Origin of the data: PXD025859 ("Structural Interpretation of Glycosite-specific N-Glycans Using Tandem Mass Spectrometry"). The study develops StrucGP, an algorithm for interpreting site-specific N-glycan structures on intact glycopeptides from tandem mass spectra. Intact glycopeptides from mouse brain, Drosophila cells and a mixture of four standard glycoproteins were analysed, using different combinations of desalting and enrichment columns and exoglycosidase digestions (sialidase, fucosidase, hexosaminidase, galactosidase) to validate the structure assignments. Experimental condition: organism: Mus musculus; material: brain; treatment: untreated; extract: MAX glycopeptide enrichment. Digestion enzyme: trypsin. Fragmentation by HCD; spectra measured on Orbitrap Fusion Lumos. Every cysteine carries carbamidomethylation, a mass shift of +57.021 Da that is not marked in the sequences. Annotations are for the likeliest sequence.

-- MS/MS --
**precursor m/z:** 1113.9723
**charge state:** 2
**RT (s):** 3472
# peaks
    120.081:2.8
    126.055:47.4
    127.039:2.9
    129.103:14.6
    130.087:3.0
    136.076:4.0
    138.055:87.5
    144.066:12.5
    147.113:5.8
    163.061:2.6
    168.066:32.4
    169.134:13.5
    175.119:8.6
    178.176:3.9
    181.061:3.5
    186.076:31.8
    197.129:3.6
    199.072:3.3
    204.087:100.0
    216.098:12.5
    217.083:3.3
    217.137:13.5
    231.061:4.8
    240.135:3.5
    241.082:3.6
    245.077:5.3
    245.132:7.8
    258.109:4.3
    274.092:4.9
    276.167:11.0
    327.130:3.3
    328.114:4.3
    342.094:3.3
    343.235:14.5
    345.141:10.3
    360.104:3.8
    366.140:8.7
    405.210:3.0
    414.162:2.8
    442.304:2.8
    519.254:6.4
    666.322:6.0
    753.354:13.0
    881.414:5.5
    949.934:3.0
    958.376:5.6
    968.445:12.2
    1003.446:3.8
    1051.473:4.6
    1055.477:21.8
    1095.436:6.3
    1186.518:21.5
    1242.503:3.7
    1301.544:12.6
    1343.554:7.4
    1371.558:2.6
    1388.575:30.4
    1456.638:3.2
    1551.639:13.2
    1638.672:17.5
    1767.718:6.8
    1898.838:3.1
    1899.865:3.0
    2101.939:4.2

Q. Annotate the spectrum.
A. y1+ +R at 175.119, y2+ +T at 276.167, y3+ +E at 405.210, y4+ +N at 519.254, y5+ +F at 666.322, y6+ +S at 753.354, y7+ +Q at 881.414, y8+ +S at 968.445, y9+ +S at 1055.477, y10+ +M at 1186.518, y11+ +D at 1301.544, y12+ +S at 1388.575, y13+ +Y at 1551.639, y14+ +S at 1638.672, y15+ +E at 1767.718, b2+ +LM at 245.132, y12-NH3+ at 1371.558, a2+ at 217.137, int. SQE-H2O at 327.130, int. SQE at 345.141, imm(F) at 120.081, imm(Y) at 136.076

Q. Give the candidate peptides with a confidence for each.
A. LMSQESYSDMSSQSFNETR (99%)

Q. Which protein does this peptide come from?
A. Prickle-like protein 2 (Prickle2, Q80Y24, Mus musculus), residues 477 to 495.